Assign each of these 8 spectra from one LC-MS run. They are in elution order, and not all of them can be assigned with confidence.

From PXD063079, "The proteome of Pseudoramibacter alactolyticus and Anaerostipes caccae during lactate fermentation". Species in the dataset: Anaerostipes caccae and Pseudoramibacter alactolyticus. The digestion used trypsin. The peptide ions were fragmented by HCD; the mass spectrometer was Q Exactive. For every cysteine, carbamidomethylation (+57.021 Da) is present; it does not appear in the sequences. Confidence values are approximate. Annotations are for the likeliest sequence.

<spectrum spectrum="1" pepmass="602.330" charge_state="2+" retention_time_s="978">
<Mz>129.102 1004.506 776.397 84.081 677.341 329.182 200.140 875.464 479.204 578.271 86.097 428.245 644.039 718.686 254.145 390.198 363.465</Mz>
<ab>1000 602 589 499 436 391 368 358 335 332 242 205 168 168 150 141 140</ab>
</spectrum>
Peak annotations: 479.204 y4+; 578.271 y5+ +V; 677.341 y6+ +V; 776.397 y7+ +V; 875.464 y8+ +V; 1004.506 y9+ +E; 200.140 b2+ +AK; 329.182 b3+ +E; 428.245 b4+ +V; 84.081 imm. K-NH3
Peptide candidates:
1. AKEVVVVSGCR | 99%
Matched intensity: 67%; Measured neutral mass: 1202.645 Da; Cleavage: one end was not made by the enzyme; Order not shown by the fragments: A1-K2, S8-R11

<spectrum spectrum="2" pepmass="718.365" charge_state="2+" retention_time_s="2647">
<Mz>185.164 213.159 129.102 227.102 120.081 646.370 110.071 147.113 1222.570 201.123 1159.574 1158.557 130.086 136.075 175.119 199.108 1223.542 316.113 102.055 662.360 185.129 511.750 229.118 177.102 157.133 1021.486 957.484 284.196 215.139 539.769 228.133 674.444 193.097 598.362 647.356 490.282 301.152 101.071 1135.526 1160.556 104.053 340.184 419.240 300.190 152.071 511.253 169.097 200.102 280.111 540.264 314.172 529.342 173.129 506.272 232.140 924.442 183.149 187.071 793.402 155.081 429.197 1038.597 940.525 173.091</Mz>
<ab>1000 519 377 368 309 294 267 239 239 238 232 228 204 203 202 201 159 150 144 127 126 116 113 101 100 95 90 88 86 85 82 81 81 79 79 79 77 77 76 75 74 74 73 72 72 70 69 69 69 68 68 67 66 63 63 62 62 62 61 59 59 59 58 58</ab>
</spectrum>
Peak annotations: 175.119 y1+ +R; 419.240 y3+ +ML; 490.282 y4+ +A; 646.370 y6+ +GV; 793.402 y7+ +M(+15.99); 924.442 y8+ +M; 1021.486 y9+ +P; 511.253 y9++; 539.769 y10++ +G; 1135.526 y11+ +G; 1222.570 y12+ +S; 213.159 b2+ +VI; 300.190 b3+ +S; 185.164 a2+; 228.133 int(GVA); 104.053 imm. M; 511.750 y9++ iso1
Peptide candidates:
1. VISGGPMM(+15.99)GVAMLR selected as M+1 | 75%
2. VISGGPMMGVAM(+15.99)LR selected as M+1 | 10%
3. VISGGPM(+15.99)MGVAMLR selected as M+1 | 5%
Measured neutral mass: 1434.715 Da (M+1 peak)

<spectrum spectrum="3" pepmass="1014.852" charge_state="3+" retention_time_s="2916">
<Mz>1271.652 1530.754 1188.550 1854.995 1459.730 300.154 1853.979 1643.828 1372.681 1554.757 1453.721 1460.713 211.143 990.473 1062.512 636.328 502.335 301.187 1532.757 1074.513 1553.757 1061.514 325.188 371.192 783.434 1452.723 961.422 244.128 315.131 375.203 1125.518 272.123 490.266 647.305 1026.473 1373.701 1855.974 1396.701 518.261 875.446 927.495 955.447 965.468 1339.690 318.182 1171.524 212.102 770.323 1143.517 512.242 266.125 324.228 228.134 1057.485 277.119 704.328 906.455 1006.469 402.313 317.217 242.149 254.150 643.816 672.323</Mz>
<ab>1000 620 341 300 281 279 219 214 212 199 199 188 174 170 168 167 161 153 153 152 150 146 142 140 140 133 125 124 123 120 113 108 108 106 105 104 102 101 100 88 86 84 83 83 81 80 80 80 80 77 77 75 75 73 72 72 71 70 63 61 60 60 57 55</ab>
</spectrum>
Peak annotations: 317.217 y3+ +AVK; 502.335 y5+ +GK; 875.446 y8+ +EED; 990.473 y9+ +D; 1061.514 y10+ +A; 1271.652 y12+ +PL; 636.328 y12++; 1372.681 y13+ +T; 1459.730 y14+ +S; 1530.754 y15+ +A; 1643.828 y16+ +I; 1853.979 y18+ +PL; 927.495 y18++; 300.154 b3+ +VAE; 371.192 b4+ +A; 518.261 b5+ +F; 647.305 b6+ +E; 704.328 b7+ +G; 961.422 b9+ +EQ; 1074.513 b10+ +L; 1188.550 b11+ +N; 1057.485 b10-NH3+; 1171.524 b11-NH3+; 490.266 a5+; 211.143 int(PL); 212.102 int(NP); 228.134 int(LN); 242.149 int(QL); 272.123 int(AEA); 277.119 int(FE); 315.131 int(GEQ); 324.228 int(PLI); 325.188 int(LNP); 1062.512 y10+ iso1; 1854.995 y18+ iso1
Peptide candidates:
1. VAEAFEGEQLNPLIASTPLADEEDGKAVK selected as M+1 | 99%
Matched intensity: 67%; Measured neutral mass: 3041.534 Da (M+1 peak); Order not shown by the fragments: V1-E3, E8-Q9, P12-L13, P18-L19, E22-D24, G25-K26, A27-K29

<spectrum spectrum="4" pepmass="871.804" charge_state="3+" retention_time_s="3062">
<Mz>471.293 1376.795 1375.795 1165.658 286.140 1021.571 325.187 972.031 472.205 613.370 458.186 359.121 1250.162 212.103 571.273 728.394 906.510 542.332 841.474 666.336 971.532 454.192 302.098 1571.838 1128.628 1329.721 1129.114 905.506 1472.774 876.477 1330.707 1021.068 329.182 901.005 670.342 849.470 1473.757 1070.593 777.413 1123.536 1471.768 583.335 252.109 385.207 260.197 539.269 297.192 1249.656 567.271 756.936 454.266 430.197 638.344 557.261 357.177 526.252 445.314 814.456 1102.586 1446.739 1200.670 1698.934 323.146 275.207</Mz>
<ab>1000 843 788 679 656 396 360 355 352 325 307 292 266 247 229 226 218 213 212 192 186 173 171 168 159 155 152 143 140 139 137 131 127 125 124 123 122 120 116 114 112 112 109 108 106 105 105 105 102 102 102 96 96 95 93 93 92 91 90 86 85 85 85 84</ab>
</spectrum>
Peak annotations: 260.197 y2+ +LK; 471.293 y4+ +PN; 542.332 y5+ +A; 613.370 y6+ +A; 728.394 y7+ +D; 841.474 y8+ +I; 1165.658 y12+; 583.335 y12++; 1375.795 y14+ +PL; 756.936 y15++ +H; 849.470 y17++ +AN; 971.532 y19++ +MI; 1021.068 y20++ +V; 1070.593 y21++ +V; 1249.656 y25++; 286.140 b3+ +IGD; 357.177 b4+ +A; 472.205 b5+ +D; 571.273 b6+ +V; 670.342 b7+ +V; 1446.739 b14+; 454.266 y4-NH3+; 454.192 b5-H2O+; 329.182 a4+; 212.103 int(PN); 252.109 int(NH); 302.098 int(DAD); 323.146 int(ANH); 325.187 int(PNL); 359.121 int(GDAD); 385.207 int(ADVV); 972.031 y19++ iso1; 1021.571 y20++ iso1; 1250.162 y25++ iso1; 1376.795 y14+ iso1
Peptide candidates:
1. IGDADVVMIANHPLPGAVIDAAPNLK selected as M+2 | 99%
Matched intensity: 72%; Measured neutral mass: 2612.390 Da (M+2 peak); Order not shown by the fragments: G2-D3, M8-I9, A10-N11, P13-L14, P15-V18, P23-N24, L25-K26

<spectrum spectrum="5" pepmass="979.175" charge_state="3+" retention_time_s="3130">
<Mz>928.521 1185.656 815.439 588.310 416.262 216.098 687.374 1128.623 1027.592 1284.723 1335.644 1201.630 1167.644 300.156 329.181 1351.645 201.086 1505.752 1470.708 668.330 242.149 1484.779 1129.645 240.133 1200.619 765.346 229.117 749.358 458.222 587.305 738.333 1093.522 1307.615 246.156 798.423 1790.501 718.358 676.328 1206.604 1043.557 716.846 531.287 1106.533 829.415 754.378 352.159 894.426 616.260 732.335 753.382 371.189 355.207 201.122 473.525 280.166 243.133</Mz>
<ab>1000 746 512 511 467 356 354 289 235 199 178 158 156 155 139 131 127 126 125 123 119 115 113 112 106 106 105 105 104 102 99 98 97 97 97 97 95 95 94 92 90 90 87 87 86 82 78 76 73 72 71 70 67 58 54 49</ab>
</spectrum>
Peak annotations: 246.156 y2+ +AR; 531.287 y5+ +GDL; 588.310 y6+ +G; 216.098 b3+ +TGG; 329.181 b4+ +L; 668.330 b14++
Peptide candidates:
1. TGGLHTLDGNQAVAYSRIRYTAGGDLAR selected as M+2 | 60%
2. something else | 40%
Measured neutral mass: 2934.503 Da (M+2 peak)

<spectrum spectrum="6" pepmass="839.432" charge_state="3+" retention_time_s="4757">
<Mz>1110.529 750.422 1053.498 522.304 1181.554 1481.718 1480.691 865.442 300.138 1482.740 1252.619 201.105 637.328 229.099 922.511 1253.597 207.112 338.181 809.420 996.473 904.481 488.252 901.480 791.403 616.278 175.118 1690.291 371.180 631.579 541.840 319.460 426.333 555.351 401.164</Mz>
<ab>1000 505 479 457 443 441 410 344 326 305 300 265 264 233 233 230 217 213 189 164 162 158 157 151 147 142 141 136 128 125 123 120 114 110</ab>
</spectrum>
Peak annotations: 175.118 y1+ +R; 338.181 y2+ +Y; 522.304 y4+ +AI; 637.328 y5+ +D; 750.422 y6+ +I; 865.442 y7+ +D; 996.473 y8+ +M; 1053.498 y9+ +G; 1110.529 y10+ +G; 1181.554 y11+ +A; 1252.619 y12+ +A; 1480.691 y14+ +PM; 809.420 b8+; 922.511 b9+ +L; 791.403 b8-H2O+; 904.481 b9-H2O+; 207.112 a2+; 201.105 int(PM-CO); 229.099 int(PM); 300.138 int(PMA)
Peptide candidates:
1. FSVFTAVGLLPMAAGGMDIDAIYR selected as M+1 | 99%
Matched intensity: 73%; Measured neutral mass: 2515.274 Da (M+1 peak); Order not shown by the fragments: F1-G8, P11-M12, A21-I22

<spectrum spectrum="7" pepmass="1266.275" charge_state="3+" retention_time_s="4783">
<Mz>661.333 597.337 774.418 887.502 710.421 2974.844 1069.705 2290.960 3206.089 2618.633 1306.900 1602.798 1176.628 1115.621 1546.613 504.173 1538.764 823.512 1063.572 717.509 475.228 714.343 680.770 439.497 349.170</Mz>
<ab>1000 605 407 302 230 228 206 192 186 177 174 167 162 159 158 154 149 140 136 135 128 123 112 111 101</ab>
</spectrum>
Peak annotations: 661.333 y5+; 774.418 y6+ +L; 887.502 y7+ +I; 1115.621 y9+ +DI; 475.228 b4+; 597.337 y5-CH4SO+; 710.421 y6-CH4SO+; 504.173 int(CVED)
Peptide candidates:
1. NFVNFAGYESPGLTSAPAAAYYCVEDIILPM(+15.99)LER selected as M+2 | 50%
2. NFVNFAGYESPGLTSAPAAAYYCVEDIILP(+15.99)MLER selected as M+2 | 5%
3. something else | 45%
Measured neutral mass: 3795.803 Da (M+2 peak)

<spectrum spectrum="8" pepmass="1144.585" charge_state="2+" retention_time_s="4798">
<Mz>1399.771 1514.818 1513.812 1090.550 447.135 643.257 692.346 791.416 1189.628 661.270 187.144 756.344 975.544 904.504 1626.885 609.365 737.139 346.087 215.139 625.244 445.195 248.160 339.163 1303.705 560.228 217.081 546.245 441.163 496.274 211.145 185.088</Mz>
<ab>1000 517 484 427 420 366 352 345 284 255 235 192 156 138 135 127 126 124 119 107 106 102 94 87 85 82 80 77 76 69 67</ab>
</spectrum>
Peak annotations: 248.160 y2+ +TK; 692.346 y6+; 791.416 y7+ +V; 904.504 y8+ +I; 975.544 y9+ +A; 1090.550 y10+ +D; 1189.628 y11+ +V; 1399.771 y13+ +PI; 1513.812 y14+ +N; 1626.885 y15+ +I; 215.139 b2+ +TL; 546.245 b5+ +TDD; 661.270 b6+ +D; 643.257 b6-H2O+; 756.344 b7-H2O+; 187.144 a2+; 211.145 int(PI); 217.081 int(TD); 346.087 int(DDD); 445.195 int(LTDD); 447.135 int(TDDD); 496.274 int(PIVDA); 609.365 int(PIVDAI); 1514.818 y14+ iso1
Peptide candidates:
1. TLTDDDINPIVDAIVSDLETK selected as M+1 | 99%
Matched intensity: 91%; Measured neutral mass: 2287.155 Da (M+1 peak); Order not shown by the fragments: T1-L2, T3-D5, P9-I10, S16-E19, T20-K21